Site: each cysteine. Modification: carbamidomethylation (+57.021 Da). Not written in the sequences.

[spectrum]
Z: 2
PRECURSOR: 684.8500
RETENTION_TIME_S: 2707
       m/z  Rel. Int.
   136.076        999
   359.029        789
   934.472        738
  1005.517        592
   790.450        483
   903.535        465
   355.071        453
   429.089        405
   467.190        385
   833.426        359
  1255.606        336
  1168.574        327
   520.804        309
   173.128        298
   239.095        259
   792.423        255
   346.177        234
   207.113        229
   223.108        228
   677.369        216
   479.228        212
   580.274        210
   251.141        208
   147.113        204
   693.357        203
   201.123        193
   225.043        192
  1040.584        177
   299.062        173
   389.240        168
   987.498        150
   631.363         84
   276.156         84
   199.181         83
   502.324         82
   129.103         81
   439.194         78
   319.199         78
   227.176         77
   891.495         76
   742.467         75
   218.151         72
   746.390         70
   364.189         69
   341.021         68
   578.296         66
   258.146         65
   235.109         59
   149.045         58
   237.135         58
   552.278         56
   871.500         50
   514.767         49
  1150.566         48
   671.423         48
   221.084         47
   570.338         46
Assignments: y1 = 147.11, y2 = 276.16, y3 = 389.24, y4 = 502.32, y5 = 631.36, y6 = 746.39, y7 = 833.43, y8 = 934.47, y9 = 1005.52, y10 = 1168.57, y11 = 1255.61, b2 = 201.12, b3 = 364.19, y1-H2O = 129.10, y2-H2O = 258.15, y9-H2O = 987.50, y10-H2O = 1150.57, b3-H2O = 346.18, a2 = 173.13, internal LL-CO = 199.18, internal YA-CO = 207.11, internal LL = 227.18, internal YA = 235.11, imm(Y) = 136.08
First choice: ISYATSDELLEK (0.99)
Molecular formula: C60H97N13O23
Monoisotopic mass: 1367.6820 Da
Mass error: +2.5 ppm
Backbone bonds with an ion: 11 of 11
Protein: Aminotransferase (aspC, Q57C18)
Protein positions: 376-387
Protein's organism: Brucella abortus

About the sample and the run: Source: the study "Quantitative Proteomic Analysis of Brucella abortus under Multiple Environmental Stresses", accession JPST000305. This sample is of Brucella abortus origin. Sample details: strain: 104-M; material: cells. Protease for the digest: trypsin. Run on Q Exactive.